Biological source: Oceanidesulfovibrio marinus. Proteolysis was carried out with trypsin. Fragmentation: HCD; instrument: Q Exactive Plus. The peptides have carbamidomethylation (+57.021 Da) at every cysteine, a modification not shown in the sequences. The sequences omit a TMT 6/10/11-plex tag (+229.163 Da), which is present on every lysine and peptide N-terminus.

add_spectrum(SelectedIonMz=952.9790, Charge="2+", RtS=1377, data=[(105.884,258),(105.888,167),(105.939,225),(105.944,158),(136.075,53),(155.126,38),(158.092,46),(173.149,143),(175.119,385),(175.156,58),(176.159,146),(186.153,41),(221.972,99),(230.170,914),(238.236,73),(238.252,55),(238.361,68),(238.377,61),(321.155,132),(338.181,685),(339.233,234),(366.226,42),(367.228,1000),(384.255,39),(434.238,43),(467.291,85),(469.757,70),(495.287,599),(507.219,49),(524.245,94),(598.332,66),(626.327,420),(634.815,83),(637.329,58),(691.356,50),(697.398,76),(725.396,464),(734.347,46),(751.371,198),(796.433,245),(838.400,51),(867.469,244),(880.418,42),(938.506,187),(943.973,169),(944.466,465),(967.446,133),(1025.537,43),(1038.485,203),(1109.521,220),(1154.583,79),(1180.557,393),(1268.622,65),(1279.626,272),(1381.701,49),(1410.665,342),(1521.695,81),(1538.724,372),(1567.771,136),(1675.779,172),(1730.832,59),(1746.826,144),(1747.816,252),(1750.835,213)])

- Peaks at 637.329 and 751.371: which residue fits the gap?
  The separation is 114.042, consistent with asparagine (N) at residue mass 114.043.

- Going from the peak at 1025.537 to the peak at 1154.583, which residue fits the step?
  Gap 129.046: glutamate (E), residue mass 129.043.

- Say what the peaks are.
  175.119 y(1), 338.181 y(2), 524.245 y(4), 637.329 y(5), 751.371 y(6), 880.418 y(7), 967.446 y(8), 1038.485 y(9), 1109.521 y(10), 1180.557 y(11), 1279.626 y(12), 1410.665 y(13), 1538.724 y(14), 367.228 b(1), 495.287 b(2), 626.327 b(3), 725.396 b(4), 796.433 b(5), 867.469 b(6), 938.506 b(7), 469.757 b(7)^2, 1025.537 b(8), 1154.583 b(9), 1268.622 b(10), 634.815 b(10)^2, 1381.701 b(11), 691.356 b(11)^2, 1567.771 b(13), 1730.832 b(14), 158.092 y(1)-NH3, 321.155 y(2)-NH3, 507.219 y(4)-NH3, 734.347 y(6)-NH3, 1521.695 y(14)-NH3, 339.233 a(1), 467.291 a(2), 598.332 a(3), 697.398 a(4), 943.973 p-H2O^2, 944.466 p-NH3^2, 136.075 Y immonium, 230.170 cleaved tag

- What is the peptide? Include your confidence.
  HQMVAAASENLGEYR (prob. 99%)